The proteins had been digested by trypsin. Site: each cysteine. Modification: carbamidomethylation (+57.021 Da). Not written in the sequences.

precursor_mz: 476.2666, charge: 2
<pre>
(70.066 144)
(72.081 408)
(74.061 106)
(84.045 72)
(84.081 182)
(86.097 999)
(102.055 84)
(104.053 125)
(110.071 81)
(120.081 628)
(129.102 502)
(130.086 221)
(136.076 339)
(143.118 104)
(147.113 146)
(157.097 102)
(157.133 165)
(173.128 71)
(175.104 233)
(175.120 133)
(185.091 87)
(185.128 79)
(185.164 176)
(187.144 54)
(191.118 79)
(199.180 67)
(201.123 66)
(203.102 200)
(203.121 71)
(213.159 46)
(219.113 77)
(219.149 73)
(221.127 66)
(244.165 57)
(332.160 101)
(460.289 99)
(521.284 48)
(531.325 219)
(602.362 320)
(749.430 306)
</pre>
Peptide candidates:
* TTFAATLAR - very strong
Molecular formula: C42H70N12O13; Calculated monoisotopic mass: 950.5185 Da; Precursor mass error: +0.1 ppm; Cleavages seen: 5 of 8; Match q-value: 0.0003; Precursor neutral mass: 950.519 Da; Order taken from the database: T6-A8
Peak labels: y1+ 175.12, y4+ 460.29, y5+ 531.33, y6+ 602.36, y7+ 749.43, b2+ 203.10, b2-H2O+ 185.09, b3-H2O+ 332.16, a1+ 74.06, internal LA-CO 157.13, internal LA 185.13, internal FA-CO 191.12, internal FA 219.11, L/I immonium 86.10, F immonium 120.08